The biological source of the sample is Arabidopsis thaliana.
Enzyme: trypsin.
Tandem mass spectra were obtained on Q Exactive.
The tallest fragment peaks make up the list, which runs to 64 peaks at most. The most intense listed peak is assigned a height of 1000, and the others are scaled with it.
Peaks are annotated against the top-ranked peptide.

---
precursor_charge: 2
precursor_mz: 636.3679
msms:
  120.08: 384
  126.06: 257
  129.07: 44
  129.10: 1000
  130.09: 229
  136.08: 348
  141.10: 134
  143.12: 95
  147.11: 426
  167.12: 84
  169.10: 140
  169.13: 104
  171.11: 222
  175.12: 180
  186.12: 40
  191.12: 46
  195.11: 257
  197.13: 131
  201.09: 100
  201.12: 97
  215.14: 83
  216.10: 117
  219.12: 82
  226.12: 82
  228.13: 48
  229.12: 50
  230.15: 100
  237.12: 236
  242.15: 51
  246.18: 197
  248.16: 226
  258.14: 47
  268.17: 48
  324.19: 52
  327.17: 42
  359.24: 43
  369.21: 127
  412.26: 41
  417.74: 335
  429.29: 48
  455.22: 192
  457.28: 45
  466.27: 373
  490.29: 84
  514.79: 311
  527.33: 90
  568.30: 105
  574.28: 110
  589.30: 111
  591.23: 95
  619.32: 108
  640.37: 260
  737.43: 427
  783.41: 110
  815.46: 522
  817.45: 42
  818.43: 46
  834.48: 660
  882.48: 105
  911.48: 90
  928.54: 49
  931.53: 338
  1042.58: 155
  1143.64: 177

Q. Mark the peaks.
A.
* 147.11 = y1 +K
* 248.16 = y2 +T
* 490.29 = y4 +EI
* 815.46 = y7 +PVE
* 928.54 = y8 +L
* 1042.58 = y9 +N
* 1143.64 = y10 +T
* 230.15 = b2 +KT
* 457.28 = b4 +NL
* 129.10 = y1-18
* 130.09 = y1-17
* 327.17 = b3-17
* 429.29 = a4
* 455.22 = internal PVEE
* 568.30 = internal PVEEI

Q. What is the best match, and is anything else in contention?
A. KTNLPVEEITK (99%)